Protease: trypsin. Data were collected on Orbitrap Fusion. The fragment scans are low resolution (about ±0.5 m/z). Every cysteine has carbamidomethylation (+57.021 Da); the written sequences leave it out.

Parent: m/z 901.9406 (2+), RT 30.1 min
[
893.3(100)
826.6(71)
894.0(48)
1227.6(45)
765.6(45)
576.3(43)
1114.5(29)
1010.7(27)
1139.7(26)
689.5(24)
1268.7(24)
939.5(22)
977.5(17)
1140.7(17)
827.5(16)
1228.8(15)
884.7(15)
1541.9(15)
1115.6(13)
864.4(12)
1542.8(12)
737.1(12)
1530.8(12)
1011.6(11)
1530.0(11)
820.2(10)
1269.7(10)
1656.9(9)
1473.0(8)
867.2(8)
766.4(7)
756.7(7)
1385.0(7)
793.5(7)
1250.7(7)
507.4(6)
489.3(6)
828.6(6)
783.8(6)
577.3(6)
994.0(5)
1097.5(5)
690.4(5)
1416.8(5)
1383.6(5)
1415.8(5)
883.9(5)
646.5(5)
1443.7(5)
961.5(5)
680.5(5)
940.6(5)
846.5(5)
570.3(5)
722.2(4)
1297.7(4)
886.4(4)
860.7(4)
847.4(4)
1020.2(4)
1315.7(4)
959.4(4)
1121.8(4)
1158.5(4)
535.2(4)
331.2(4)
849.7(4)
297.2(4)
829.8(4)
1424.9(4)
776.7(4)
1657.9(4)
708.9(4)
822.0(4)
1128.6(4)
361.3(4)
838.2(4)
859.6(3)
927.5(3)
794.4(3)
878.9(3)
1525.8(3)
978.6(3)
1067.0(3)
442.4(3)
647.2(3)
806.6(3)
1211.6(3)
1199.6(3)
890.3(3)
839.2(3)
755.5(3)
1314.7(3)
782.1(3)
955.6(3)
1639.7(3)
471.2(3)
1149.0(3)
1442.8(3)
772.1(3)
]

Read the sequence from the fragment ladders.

Neutral precursor mass: 1801.867 Da, from m/z 901.9406 at charge 2+.

With water plus a proton (19.018) as the starting point, the y ladder from the C-terminus reads:
y? 361.3: +342.3 = a mass that would fit R + W
y? 489.3: +128.0 = K/Q
y? 576.3: +87.0 = S
y? 689.5: +113.2 = L/I
y? 826.6: +137.1 = H
y? 939.5: +112.9 = L/I
y? 1010.7: +71.2 = A
y? 1139.7: +129.0 = E
y? 1268.7: +129.0 = E
y? 1415.8: +147.1 = F
y? 1473.0: +57.2 = G
y? 1530.0: +57.0 = G
MH+ minus the last y ion: 272.9 = a mass that would fit C(+57.02) + L/I, or S + W

b series (read from the N-terminus; start 1.007, a proton):
b? 331.2: +330.2 = a stretch of undetermined residues
b? 535.2: +204.0 = a mass that would fit F + G, or G + M(+15.99)
b? 864.4: +329.2 = a stretch of undetermined residues
b? 977.5: +113.1 = L/I
b? 1114.5: +137.0 = H
b? 1227.6: +113.1 = L/I
b? 1314.7: +87.1 = S
b? 1442.8: +128.1 = K/Q
b? 1541.9: +99.1 = V
b? 1656.9: +115.0 = D
Whole peptide (MH+, less water) minus the last b ion: 128.0 = K/Q

That gives {272.9}GGFEEALHLS(K/Q)VD(K/Q); these steps do not settle the rest. Any L could be I.

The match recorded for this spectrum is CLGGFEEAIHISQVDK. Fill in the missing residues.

272.9 = C[Carbamidomethyl]L (calculated 273.115)
Total: 1801.867 Da calculated, 1801.867 Da from the precursor.

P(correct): 0.99
Marked peaks:
| m/z | ion |
|---|---|
| 331.2 | b3 |
| 361.3 | y3 |
| 471.2 | y4-18 |
| 489.3 | y4 |
| 507.4 | a5 |
| 535.2 | b5 |
| 576.3 | y5 |
| 577.3 | y5 isotope |
| 646.5 | b6-18 |
| 689.5 | y6 |
| 690.4 | y6 isotope |
| 737.1 | y13(2+) |
| 765.6 | y14(2+) |
| 822.0 | y15(2+) |
| 826.6 | y7 |
| 827.5 | y7 isotope |
| 846.5 | b8-18 |
| 864.4 | b8 |
| 893.3 | precursor-18(2+) |
| 939.5 | y8 |
| 940.6 | y8 isotope |
| 959.4 | b9-18 |
| 977.5 | b9 |
| 978.6 | b9 isotope |
| 1010.7 | y9 |
| 1011.6 | y9 isotope |
| 1114.5 | b10 |
| 1115.6 | b10 isotope |
| 1139.7 | y10 |
| 1140.7 | y10 isotope |
| 1199.6 | a11 |
| 1227.6 | b11 |
| 1228.8 | b11 isotope |
| 1250.7 | y11-18 |
| 1268.7 | y11 |
| 1269.7 | y11 isotope |
| 1314.7 | b12 |
| 1415.8 | y12 |
| 1416.8 | y12 isotope |
| 1442.8 | b13 |
| 1473.0 | y13 |
| 1530.0 | y14 |
| 1530.8 | y14 isotope |
| 1541.9 | b14 |
| 1542.8 | b14 isotope |
| 1656.9 | b15 |
| 1657.9 | b15 isotope |